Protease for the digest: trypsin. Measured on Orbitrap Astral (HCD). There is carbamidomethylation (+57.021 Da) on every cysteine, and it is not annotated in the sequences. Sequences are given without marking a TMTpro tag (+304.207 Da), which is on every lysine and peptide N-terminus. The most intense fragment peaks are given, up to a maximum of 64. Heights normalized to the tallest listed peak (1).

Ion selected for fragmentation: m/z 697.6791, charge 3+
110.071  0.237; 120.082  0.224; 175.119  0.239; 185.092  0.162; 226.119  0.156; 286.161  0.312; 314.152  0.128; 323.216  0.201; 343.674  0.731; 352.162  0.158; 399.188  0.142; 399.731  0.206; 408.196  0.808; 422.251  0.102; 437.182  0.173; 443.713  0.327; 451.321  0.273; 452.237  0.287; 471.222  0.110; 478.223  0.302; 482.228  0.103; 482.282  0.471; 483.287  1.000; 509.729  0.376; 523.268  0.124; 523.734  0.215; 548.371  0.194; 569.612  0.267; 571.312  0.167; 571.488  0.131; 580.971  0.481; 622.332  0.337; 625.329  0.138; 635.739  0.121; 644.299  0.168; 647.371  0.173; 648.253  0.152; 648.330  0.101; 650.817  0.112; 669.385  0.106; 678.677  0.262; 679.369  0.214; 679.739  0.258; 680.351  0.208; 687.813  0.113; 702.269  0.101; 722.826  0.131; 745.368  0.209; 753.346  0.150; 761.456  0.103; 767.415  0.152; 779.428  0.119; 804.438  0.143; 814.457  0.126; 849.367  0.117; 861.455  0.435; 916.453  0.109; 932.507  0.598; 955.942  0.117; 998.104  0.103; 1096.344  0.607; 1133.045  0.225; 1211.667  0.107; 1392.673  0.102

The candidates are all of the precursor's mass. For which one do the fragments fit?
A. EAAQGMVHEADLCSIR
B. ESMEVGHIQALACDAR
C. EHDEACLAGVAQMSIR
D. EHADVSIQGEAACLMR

(C)
Matched b and y ions by option: 2 for A, 1 for B, 11 for C and 3 for D.

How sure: near certain, 99%
Peak identities: 110.07 -> Imm-H; 175.12 -> y1; 286.16 -> b2 2+; 343.67 -> b3 2+; 399.19 -> b4-H2O 2+; 408.20 -> b4 2+; 443.71 -> b5 2+; 523.73 -> b6 2+; 571.31 -> b2; 644.30 -> b9 2+; 804.44 -> y7; 861.46 -> y8; 932.51 -> y9